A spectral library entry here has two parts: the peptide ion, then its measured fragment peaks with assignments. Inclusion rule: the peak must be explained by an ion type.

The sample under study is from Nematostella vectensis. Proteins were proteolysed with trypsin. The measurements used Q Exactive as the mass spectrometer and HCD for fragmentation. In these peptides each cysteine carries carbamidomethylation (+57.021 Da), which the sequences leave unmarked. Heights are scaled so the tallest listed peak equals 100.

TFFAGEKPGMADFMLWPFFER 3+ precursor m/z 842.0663
695.351(100) y5,
881.429(56) y6,
221.128(48) a2,
249.123(26) b2,
994.514(25) y7,
175.119(14) y1,
396.191(12) b3,
1125.557(11) y8,
1744.799(10) y14 13C,
598.296(9) y4,
1252.573(9) b12,
1138.546(9) y19++,
348.180(8) y5++,
1743.796(8) y14,
1065.510(8) y18++ 13C,
1399.636(7) b13,
451.231(6) y3,
626.787(6) b12++,
1272.629(5) y9,
1643.752(5) b15,
678.323(5) y5-NH3,
441.216(5) y6++,
472.187(5) internal PGMAD,
219.113(5) internal FA,
863.398(4) y14-H2O++,
405.176(4) internal FAGE,
864.414(4) y6-NH3,
1530.691(4) b14,
1065.006(4) y18++
Certainty: secure, 99%

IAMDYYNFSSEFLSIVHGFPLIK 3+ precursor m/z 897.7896
185.128(100) b2,
1110.665(85) y10,
470.334(38) y4,
1049.565(36) y18++,
674.429(33) y6,
1223.758(33) y11,
968.013(30) y17++,
1673.936(30) y15,
911.004(29) y16++,
431.196(29) b4,
410.137(27) internal MDY,
910.547(26) y8,
318.113(26) internal AMD,
811.481(24) y7,
278.115(20) internal YN,
837.459(20) y15++
Certainty: secure, 99%

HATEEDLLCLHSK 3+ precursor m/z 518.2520
129.102(100) y1-H2O,
683.261(68) b6,
644.318(59) y5,
110.071(46) immonium H,
209.103(30) b2,
796.346(29) b7,
757.404(28) y6,
371.204(25) y3,
130.086(21) y1-NH3,
234.144(18) y2,
411.181(15) internal CLH,
484.288(14) y4,
147.113(13) y1,
133.043(9) immonium C(cam),
439.193(7) b4,
626.311(7) y5-H2O,
379.204(7) y6++,
353.191(6) y3-H2O
Certainty: secure, 99%

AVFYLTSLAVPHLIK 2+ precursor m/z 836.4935
607.393(100) y5,
1078.661(58) y10,
318.181(53) b3,
120.081(45) immonium F,
777.497(35) y7,
977.612(31) y9,
1191.747(26) y11,
171.113(22) b2,
283.144(21) internal FY-CO,
706.462(20) y6,
481.245(19) b4,
311.139(19) internal FY,
235.119(18) internal PH,
890.581(16) y8,
136.076(14) immonium Y,
461.286(13) internal PHLI,
143.118(13) a2,
453.251(13) a4,
348.202(12) internal PHL,
1354.804(10) y12,
129.102(10) y1-H2O,
147.113(9) y1,
373.282(8) y3,
424.220(7) internal FYL,
510.341(6) y4,
594.331(6) b5,
260.198(6) y2,
566.334(6) a5,
249.159(5) internal YL-CO,
410.206(4) internal VFY,
277.155(4) internal YL,
215.139(4) internal LT,
764.398(4) b7-H2O,
877.483(4) b8-H2O,
378.200(4) internal YLT,
677.365(4) b6-H2O,
130.086(4) y1-NH3,
695.379(3) b6,
966.523(3) b9,
1501.891(3) y13,
360.193(2) internal YLT-H2O,
525.271(2) internal FYLT
Certainty: secure, 99%

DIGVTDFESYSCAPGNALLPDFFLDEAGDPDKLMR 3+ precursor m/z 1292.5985
759.417(100) y6,
933.439(89) y16++,
1865.884(65) y16,
1216.106(63) y22++,
286.139(43) b3,
1375.656(31) y25++ 13C,
989.985(24) y17++,
547.336(23) y4,
1131.543(18) y10,
1375.164(16) y25++,
566.329(16) internal PGNALL,
1500.201(15) y27++,
385.208(14) b4,
1653.774(14) y14,
1251.610(13) y23++,
931.466(12) y8,
357.213(12) a4,
1746.274(11) y31++,
340.162(11) internal APGN,
1565.224(11) y28++ 13C,
1978.923(11) y17,
1246.566(10) y11,
269.124(10) internal PGN,
1002.502(10) y9,
453.243(10) internal PGNAL,
1331.640(10) y24++,
748.346(10) b7,
1456.691(9) y26++,
827.405(8) y14++,
364.152(5) internal TDF,
877.390(5) b8,
1556.219(5) y28-NH3++,
1109.478(5) b10-H2O,
1359.643(4) y12,
360.154(4) internal PDF,
373.172(4) internal GVTD,
1207.592(4) y22-NH3++,
1564.731(4) y28++,
486.254(4) b5,
924.936(4) y16-NH3++,
1638.268(4) y29++,
1695.789(4) y30++,
1046.517(4) y18++,
419.242(3) y3,
408.225(3) internal FFL
Certainty: secure, 99%